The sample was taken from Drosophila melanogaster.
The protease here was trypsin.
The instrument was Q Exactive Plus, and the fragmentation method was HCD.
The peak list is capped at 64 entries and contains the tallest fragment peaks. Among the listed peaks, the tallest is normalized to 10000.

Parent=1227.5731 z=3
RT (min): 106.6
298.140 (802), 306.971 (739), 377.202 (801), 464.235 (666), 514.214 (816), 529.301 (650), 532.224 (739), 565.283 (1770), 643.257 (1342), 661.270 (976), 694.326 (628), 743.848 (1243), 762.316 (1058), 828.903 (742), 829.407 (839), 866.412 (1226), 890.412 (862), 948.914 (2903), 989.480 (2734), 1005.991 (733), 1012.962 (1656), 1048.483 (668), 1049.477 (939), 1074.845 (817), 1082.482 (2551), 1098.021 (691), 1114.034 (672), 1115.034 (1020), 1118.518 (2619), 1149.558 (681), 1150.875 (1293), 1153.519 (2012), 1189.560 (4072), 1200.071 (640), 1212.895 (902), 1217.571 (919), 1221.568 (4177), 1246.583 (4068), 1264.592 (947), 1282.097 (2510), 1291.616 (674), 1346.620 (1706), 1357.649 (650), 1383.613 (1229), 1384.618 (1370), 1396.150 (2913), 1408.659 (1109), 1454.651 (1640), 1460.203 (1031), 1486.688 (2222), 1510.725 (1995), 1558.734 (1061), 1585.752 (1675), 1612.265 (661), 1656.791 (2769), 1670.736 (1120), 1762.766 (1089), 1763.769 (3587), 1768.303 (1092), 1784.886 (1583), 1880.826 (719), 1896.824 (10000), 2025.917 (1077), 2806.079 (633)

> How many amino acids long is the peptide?
It has 35 residues.

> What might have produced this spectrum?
{"TETEAETKVEAPAEVAKPESEATEASETAETSTEK": "99%"}

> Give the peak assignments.
y3	377.202
y4	464.235
y5	565.283
y6	694.326
y8	866.412
y10	1082.482
y11	1153.519
y13	1383.613
y14	1454.651
y16	1670.736
y18	1896.824
y18^2	948.914
y19^2	1012.962
y20^2	1048.483
y21^2	1098.021
y24^2	1246.583
y25^2	1282.097
y26^2	1346.620
y27^2	1396.150
y28^2	1460.203
y29^2	1510.725
y33^3	1150.875
b5	532.224
b6	661.270
b7	762.316
b8	890.412
b9	989.480
b10	1118.518
b11	1189.560
b13	1357.649
b14	1486.688
b14^2	743.848
b15	1585.752
b16	1656.791
b16^2	828.903
b17	1784.886
b19^2	1005.991
b21^2	1114.034
b22^2	1149.558
b23^2	1200.071
b24^2	1264.592
b30^2	1558.734
b5-H2O	514.214
b6-H2O	643.257
b25-NH3^2	1291.616
precursor-H2O^3	1221.568
int EAP	298.140
b16^2 isotope	829.407
y13 isotope	1384.618